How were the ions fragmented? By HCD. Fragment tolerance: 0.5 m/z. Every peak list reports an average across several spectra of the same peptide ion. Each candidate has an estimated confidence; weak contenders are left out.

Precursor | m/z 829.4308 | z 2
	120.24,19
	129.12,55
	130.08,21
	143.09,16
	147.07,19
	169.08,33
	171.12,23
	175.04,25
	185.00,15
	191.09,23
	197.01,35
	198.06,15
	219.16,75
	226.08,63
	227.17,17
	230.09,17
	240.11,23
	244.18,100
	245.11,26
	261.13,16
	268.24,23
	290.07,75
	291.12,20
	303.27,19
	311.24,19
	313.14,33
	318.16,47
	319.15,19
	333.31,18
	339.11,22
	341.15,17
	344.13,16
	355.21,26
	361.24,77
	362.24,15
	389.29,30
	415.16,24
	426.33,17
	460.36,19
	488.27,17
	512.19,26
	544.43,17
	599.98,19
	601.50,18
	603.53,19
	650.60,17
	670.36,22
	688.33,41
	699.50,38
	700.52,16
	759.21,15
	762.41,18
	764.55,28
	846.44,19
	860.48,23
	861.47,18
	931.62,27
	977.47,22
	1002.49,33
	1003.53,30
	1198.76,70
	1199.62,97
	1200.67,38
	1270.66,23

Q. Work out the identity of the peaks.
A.
129.12,y1-H2O
147.07,y1
191.09,a2
219.16,b2
244.18,y2
290.07,a3
318.16,b3
361.24,a4
389.29,b4
460.36,b5
544.43,y6
599.98,y14²⁺
601.50,y7
670.36,y8-H2O
688.33,y8
860.48,y10
1002.49,y12
1198.76,y14

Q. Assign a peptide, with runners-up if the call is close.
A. FAVAAPVAAGDSGASAAPK
Probability: 99%